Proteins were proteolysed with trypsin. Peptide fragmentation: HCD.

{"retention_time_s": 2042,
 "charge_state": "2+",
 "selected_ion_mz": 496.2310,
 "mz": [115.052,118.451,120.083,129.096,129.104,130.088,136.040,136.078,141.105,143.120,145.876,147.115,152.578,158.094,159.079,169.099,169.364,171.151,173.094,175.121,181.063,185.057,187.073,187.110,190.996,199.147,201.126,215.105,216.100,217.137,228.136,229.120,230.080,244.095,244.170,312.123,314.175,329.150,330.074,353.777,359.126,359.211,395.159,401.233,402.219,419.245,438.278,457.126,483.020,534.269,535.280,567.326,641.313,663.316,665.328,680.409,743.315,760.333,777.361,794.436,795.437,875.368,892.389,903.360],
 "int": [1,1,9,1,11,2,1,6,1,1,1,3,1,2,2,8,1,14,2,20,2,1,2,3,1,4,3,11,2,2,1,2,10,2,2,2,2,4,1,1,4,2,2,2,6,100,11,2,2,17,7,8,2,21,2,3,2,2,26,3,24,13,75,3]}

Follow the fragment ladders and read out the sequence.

The precursor appears at m/z 496.2310 with charge 2+; its neutral mass is 990.447 Da.

The y ions, taken from the C-terminus, build up from water plus a proton (19.018):
y1 175.121: +156.103 = R
y3 419.245: +244.124 = a gap that could be F + P, or L/I + M
y4 534.269: +115.024 = D
y5 663.316: +129.047 = E
y6 777.361: +114.045 = N
y7 892.389: +115.028 = tentatively D
From the final y ion to the full peptide (MH+): 99.07 = V

b fragments, read from the N-terminus, starting with one proton (1.007):
b2 215.105: +214.098 = a gap that could be D + V
b3 329.150: +114.045 = N

What the steps support is V[115.028 Da]NED[244.124 Da]R; they leave the rest open.

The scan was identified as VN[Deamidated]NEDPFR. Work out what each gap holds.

Gap 115.028 -> N[Deamidated] (115.027)
Gap 244.124 -> PF (244.121)
Calculated mass 990.441 Da; observed 990.447 Da.

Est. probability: 0.99
Explained peaks: 120.08 is imm(F); 158.09 is y1-NH3; 175.12 is y1; 187.11 is a2; 215.11 is b2; 216.10 is internal NE-CO; 230.08 is internal N[Deamidated]N; 244.10 is internal NE; 312.12 is b3-NH3; 329.15 is b3; 359.13 is internal N[Deamidated]NE; 401.23 is y3-H2O; 402.22 is y3-NH3; 419.25 is y3; 534.27 is y4; 663.32 is y5; 760.33 is y6-NH3; 777.36 is y6; 875.37 is y7-NH3; 892.39 is y7